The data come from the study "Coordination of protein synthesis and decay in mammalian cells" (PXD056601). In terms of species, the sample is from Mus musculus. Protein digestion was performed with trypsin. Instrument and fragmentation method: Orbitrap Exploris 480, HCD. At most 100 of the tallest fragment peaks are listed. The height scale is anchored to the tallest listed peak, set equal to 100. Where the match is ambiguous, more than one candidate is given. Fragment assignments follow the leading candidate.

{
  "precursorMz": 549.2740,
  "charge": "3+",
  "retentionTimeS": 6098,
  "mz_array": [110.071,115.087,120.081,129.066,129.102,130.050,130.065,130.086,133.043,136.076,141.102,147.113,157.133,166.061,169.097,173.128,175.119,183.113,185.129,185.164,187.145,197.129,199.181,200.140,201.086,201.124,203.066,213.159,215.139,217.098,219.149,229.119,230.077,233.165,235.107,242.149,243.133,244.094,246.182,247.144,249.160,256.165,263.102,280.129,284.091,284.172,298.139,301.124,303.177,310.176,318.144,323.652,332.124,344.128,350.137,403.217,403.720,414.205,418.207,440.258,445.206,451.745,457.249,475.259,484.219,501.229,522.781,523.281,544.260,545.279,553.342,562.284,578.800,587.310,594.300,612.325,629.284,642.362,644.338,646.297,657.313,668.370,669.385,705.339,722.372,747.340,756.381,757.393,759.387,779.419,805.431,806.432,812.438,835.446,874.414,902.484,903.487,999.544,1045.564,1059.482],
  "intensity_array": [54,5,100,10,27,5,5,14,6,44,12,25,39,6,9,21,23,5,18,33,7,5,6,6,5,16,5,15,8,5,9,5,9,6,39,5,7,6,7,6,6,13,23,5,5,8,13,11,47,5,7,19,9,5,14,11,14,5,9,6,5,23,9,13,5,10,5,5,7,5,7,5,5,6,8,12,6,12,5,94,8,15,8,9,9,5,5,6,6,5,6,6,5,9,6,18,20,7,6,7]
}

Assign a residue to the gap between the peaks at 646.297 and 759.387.
The difference is 113.090, which corresponds to leucine or isoleucine (L/I), residue mass 113.084.

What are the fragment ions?
y1: 175.119
y2: 303.177
y3: 418.207
y5: 646.297
y5^2+: 323.652
y6: 759.387
y7: 874.414
y9: 1059.482
b2: 185.129
b3: 256.165
b7: 644.338
a2: 157.133
internal PMD: 344.128

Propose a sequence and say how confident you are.
AIAMSLGQDIPMDQR
Confidence in the match: 99%

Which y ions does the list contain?
y1, y2, y3, y5, y6, y7 and y9.